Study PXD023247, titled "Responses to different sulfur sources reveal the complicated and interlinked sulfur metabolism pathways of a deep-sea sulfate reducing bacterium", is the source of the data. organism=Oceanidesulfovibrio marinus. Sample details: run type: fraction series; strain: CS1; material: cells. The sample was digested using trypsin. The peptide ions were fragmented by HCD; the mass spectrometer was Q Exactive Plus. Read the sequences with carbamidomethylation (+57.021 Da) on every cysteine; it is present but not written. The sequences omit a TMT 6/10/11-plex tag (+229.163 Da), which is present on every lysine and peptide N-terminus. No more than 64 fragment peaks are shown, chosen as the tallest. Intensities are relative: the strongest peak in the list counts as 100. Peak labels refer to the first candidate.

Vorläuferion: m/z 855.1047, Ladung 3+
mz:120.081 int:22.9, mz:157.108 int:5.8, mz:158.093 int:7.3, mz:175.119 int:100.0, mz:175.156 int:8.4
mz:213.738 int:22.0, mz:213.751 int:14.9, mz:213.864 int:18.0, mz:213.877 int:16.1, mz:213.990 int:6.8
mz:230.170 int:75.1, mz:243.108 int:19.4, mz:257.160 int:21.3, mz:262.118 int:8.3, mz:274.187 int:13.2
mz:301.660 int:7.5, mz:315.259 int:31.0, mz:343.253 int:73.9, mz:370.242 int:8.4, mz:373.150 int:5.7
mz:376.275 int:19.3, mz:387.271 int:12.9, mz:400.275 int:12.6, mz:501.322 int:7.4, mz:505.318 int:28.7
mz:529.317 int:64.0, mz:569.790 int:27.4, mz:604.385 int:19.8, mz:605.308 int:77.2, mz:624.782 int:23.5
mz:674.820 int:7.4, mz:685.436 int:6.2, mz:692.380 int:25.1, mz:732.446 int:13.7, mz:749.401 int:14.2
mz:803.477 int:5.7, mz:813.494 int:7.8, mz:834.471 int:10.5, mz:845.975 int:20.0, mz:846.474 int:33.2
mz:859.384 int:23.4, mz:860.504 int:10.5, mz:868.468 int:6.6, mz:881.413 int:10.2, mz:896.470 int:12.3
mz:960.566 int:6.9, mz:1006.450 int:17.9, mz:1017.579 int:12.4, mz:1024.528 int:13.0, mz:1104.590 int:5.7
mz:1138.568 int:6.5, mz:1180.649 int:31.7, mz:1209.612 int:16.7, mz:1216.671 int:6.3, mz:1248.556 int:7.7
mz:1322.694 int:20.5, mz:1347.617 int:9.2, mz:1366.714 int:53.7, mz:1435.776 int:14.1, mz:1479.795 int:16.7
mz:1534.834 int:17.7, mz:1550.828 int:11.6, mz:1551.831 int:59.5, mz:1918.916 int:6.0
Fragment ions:
376.275  y1 +K
505.318  y2 +E
604.385  y3 +V
732.446  y4 +Q
803.477  y5 +A
860.504  y6 +G
1216.671  y9 +IEN
859.384  b5
1006.450  b6 +F
1248.556  b8 +NQ
1347.617  b9 +V
120.081  imm F
230.170  intact tag
Sequence: YDYGMFNQVIENGAQVEK, probability 90%
PTMs: only the fixed ones; Molecular formula: C109[13C]8H177N25[15N]2O35S; Taxon: Oceanidesulfovibrio marinus; Observed mass: 2562.292 Da
Likely also present: LGEYGFQNALIVR (2+, m/z 854.99): y1 175.119, y2 274.187, y3 387.271, b2 400.275, b3 529.317, y6 685.436, b4 692.380, b5 749.401, y7 813.494, b6 896.470, y8 960.566, y9 1017.579, b7 1024.528, b8 1138.568, y10 1180.649, b9 1209.612, b10 1322.694, y12 1366.714, b11 1435.776, b12 1534.834